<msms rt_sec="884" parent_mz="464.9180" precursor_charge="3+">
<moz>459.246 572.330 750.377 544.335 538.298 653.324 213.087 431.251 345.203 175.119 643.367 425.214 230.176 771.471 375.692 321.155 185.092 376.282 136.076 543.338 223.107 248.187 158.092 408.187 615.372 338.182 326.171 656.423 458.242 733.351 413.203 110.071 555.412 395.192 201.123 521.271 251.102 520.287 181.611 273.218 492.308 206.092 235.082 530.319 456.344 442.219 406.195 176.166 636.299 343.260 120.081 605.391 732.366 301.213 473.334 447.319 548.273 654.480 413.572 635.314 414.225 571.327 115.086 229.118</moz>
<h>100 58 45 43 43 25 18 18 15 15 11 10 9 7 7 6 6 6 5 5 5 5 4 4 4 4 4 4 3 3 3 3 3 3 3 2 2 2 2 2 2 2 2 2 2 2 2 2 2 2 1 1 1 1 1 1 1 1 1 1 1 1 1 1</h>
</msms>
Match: [+229.1629]-DNLAPDLSYR [high, 99%]
Mods: a TMT 6/10/11-plex tag on the N-terminus
Formula: C58[13C]4H98N15[15N]O20
Precursor error: +5.3 ppm
Share of listed intensity explained: 53%
Backbone bonds with an ion: 7 of 9
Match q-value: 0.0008
Source protein: Fumarate reductase iron-sulfur subunit (frdB, P0AC49)
Protein positions: 46-55
Precursor neutral mass: 1391.732 Da
Fragment ions: 136.076 -> imm Y, 158.092 -> y1-NH3, 175.119 -> y1, 185.092 -> int PD-CO, 201.123 -> int LS, 213.087 -> int PD, 223.107 -> int SY-CO, 229.118 -> int DL, 251.102 -> int SY, 321.155 -> y2-NH3, 326.171 -> int PDL, 338.182 -> y2, 375.692 -> y6++, 408.187 -> y3-NH3, 413.203 -> int PDLS, 425.214 -> y3, 520.287 -> y4-H2O, 521.271 -> y4-NH3, 538.298 -> y4, 572.330 -> b3, 635.314 -> y5-H2O, 636.299 -> y5-NH3, 643.367 -> b4, 653.324 -> y5, 732.366 -> y6-H2O, 733.351 -> y6-NH3, 750.377 -> y6

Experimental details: Species of origin: Escherichia coli. The sample: strain: DH5-alpha; material: cell lysate digest; medium: LB broth. Enzyme used for proteolysis: trypsin. The mass spectrometer used was Orbitrap Fusion, with HCD as the fragmentation method.